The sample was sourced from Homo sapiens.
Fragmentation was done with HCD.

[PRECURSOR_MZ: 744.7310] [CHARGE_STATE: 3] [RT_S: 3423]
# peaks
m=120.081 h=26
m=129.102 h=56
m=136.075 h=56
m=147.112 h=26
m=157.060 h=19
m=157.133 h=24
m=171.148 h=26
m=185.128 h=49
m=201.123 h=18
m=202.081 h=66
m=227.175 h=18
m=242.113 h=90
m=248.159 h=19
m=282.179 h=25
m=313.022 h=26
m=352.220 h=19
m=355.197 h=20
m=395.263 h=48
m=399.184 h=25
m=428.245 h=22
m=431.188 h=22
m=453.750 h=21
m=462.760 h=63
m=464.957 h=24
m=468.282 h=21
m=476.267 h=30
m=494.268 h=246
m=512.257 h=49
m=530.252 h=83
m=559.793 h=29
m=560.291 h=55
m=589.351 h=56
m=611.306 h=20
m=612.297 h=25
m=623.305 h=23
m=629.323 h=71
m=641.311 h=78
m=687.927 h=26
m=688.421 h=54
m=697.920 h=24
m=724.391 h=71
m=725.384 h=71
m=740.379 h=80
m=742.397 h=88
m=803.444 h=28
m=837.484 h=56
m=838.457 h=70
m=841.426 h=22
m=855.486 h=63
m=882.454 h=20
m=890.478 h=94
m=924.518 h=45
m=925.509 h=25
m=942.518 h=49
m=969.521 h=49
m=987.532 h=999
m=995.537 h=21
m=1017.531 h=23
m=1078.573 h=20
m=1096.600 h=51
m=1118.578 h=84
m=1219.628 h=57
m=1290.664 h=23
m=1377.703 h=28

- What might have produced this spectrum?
  SNTQVVLLSATMPSDVLEVTK, 0.99

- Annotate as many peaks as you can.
  129.10: y1-H2O, 147.11: y1, 201.12: internal-LS, 202.08: b2, 227.18: internal-LL, 248.16: y2, 399.18: internal-PSDV, 428.25: internal-TQVV, 431.19: b4, 476.27: y4, 494.27: y9 2+, 530.25: b5, 559.79: y10 2+, 589.35: y5, 611.31: b6-H2O, 612.30: b6-NH3, 629.32: b6, 641.31: internal-PSDVLE, 688.42: y6, 724.39: b7-H2O, 725.38: b7-NH3, 742.40: b7, 803.44: y7, 837.48: b8-H2O, 838.46: b8-NH3, 855.49: b8, 890.48: y8, 924.52: b9-H2O, 925.51: b9-NH3, 942.52: b9, 969.52: y9-H2O, 987.53: y9, 995.54: b10-H2O, 1096.60: b11-H2O, 1118.58: y10, 1219.63: y11, 1290.66: y12, 1377.70: y13